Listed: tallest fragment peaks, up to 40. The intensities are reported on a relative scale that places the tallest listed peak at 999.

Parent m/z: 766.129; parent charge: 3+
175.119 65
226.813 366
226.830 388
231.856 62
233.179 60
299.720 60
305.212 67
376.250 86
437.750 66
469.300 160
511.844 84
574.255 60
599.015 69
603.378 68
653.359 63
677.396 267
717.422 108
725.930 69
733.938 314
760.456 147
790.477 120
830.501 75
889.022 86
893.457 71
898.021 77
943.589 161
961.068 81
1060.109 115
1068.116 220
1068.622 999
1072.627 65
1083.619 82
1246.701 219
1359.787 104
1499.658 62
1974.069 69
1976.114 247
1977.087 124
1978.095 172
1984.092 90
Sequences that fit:
1. (+304.21)-AK(+304.21)EISSELLNTILTR (near certain)
Mods: a TMTpro tag on the N-terminus and a TMTpro tag on K2; Elemental formula: C89[13C]14H180N22[15N]4O31; Intensity explained: 39%; Bond coverage: 10 of 14; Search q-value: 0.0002; Neutral mass: 2295.365 Da; Order not shown by the fragments: K2-E3, I12-T14
Annotated peaks: 175.119: y1 | 603.378: y5 | 717.422: y6 | 830.501: y7 | 943.589: y8 | 1072.627: y9 | 1246.701: y11 | 1359.787: y12 | 961.068: y14^2 | 376.250: b1 | 469.300: b3^2 | 677.396: b7^2 | 733.938: b8^2 | 790.477: b9^2 | 898.021: b11^2 | 889.022: b11-18^2 | 760.456: p-17^3 | 305.212: cleaved tag

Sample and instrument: The digestion used trypsin. The experiment used Orbitrap Fusion Lumos as its mass spectrometer.